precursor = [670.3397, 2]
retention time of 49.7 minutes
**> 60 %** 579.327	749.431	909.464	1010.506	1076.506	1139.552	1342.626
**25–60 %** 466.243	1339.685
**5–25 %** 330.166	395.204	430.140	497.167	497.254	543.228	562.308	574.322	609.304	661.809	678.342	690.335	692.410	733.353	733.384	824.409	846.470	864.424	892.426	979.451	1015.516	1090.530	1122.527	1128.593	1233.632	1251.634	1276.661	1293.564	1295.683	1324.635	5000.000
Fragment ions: 395.204 = y3 +GYR, 466.243 = y4 +A, 579.327 = y5 +L, 692.410 = y6 +I, 749.431 = y7 +G, 909.464 = y8 +C[Carbamidomethyl], 1010.506 = y9 +T, 1139.552 = y10 +E, 330.166 = b3 +SIE, 1122.527 = y10-NH3
Proposed sequence: SIETC[Carbamidomethyl]GILAGYR (very strong, 99%)
PTMs: carbamidomethylation on C5
Chemical formula: C57H94N16O19S
Error: +3.5 ppm
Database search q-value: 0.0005

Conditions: Source organism: Adineta vaga. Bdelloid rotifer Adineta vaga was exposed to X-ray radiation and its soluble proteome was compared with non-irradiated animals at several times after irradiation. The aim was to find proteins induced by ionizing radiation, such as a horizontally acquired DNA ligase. The sample: material: whole animal soluble protein extract. Proteolysis: trypsin. The instrument in this experiment was timsTOF Pro.